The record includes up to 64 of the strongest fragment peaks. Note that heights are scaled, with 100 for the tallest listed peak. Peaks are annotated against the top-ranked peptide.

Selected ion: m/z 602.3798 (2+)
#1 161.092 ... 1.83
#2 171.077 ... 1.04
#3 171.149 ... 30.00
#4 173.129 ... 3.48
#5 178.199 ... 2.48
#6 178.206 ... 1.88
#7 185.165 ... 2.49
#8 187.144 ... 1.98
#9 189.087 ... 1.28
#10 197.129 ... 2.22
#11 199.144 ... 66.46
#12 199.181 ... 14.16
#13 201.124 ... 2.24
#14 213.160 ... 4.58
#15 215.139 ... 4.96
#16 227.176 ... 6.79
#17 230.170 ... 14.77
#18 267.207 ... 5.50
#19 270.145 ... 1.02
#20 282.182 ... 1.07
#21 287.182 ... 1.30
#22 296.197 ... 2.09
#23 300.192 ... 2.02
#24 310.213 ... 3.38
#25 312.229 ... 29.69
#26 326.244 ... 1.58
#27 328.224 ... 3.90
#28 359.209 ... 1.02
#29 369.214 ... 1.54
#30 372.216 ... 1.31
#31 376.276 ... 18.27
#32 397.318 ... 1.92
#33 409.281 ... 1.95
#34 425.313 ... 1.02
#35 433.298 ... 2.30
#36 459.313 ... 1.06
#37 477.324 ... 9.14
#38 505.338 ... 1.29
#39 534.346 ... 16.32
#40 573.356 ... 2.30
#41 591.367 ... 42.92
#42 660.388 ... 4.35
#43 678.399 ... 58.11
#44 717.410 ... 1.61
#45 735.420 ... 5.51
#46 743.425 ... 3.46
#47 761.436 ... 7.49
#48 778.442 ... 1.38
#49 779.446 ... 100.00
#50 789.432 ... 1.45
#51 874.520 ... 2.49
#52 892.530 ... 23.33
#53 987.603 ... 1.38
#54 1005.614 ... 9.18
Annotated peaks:
ion	m/z
y6	779.446
b2	199.144
y5	678.399
y4	591.367
a2	171.149
b3	312.229
y7	892.530
y1	376.276
y3	534.346
whole tag	230.170
int(LI-CO)	199.181
y8	1005.614
y2	477.324
y6-H2O	761.436
int(LI)	227.176
int(IT)	215.139
int(VL)	213.160
y5-H2O	660.388
int(LIT)	328.224
int(LIT-H2O)	310.213
int(VL-CO)	185.165
y7-H2O	874.520
y4-H2O	573.356
int(IT-H2O)	197.129
int(IT-CO)	187.144
a4	397.318
int(TS-CO)	161.092
int(VLI)	326.244
y8-H2O	987.603
int(TS)	189.087
y2-H2O	459.313
int(TS-H2O)	171.077
b4	425.313
Rank 1: VVLITSGGTK(tmt) (confidence 99%)
Modified residues: a TMT 6/10/11-plex tag on K10
Matched intensity: 91%
Cleavages seen: 8 of 9
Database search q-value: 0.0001
From protein: Phosphopantothenate--cysteine ligase (Ppcs, Q8VDG5)
Location: 37-46
Protein's organism: Mus musculus
Order taken from the database: none

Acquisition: Biological source: Mus musculus. Experimental condition: run type: fraction series; material: liver; genotype: Hlcs floxed; time: 24 h fasted; tmt mix: eGFP-injected control and iCre-injected Hlcs liver knockout; fraction: 5. The protease here was trypsin. MS instrument: Orbitrap Fusion Lumos | fragmentation: HCD.